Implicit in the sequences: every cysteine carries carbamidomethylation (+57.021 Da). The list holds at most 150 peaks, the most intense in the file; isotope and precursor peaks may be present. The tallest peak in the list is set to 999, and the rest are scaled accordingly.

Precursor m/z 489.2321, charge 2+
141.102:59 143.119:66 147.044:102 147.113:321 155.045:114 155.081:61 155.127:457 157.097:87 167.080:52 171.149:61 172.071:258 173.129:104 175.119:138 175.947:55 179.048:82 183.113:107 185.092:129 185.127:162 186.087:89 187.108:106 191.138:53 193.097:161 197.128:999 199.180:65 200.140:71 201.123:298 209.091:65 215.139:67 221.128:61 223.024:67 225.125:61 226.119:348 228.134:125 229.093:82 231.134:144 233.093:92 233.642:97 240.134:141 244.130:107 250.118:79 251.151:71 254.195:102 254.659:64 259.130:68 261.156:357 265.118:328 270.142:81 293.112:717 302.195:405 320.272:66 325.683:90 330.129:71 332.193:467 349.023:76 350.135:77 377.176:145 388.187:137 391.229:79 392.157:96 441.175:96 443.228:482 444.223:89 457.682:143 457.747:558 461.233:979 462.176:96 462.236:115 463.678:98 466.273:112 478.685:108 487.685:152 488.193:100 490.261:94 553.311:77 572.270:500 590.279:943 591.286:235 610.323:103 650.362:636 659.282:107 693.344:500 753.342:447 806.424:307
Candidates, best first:
1) [Gln->pyro-Glu]-QIYEEANK: 99%
Calculated monoisotopic mass: 976.4502 Da; Precursor mass error: -0.5 ppm; Bonds covered: 6 of 7; Source protein: Crooked neck-like protein 1 (CRNKL1, Q9BZJ0); Residues: 733-740; Protein's organism: Homo sapiens; Precursor neutral mass: 976.450 Da; Residues the ladder does not order: Q1-I2
Ion assignments: {"147.11": "y1", "261.16": "y2", "332.19": "y3", "461.23": "y4", "590.28": "y5", "753.34": "y6", "377.18": "y6++", "225.13": "b2", "388.19": "b3", "244.13": "y2-NH3", "443.23": "y4-H2O", "572.27": "y5-H2O", "197.13": "a2", "330.13": "internal EEA", "462.24": "y4 iso1", "591.29": "y5 iso1"}

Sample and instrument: The sample analysed here came from Homo sapiens. Sample details: strain: U2OS; material: whole cell lysate; method: SILAC (light vs heavy arginine), Q Exactive Top10 DDA. Enzyme: trypsin. Dissociation method: HCD.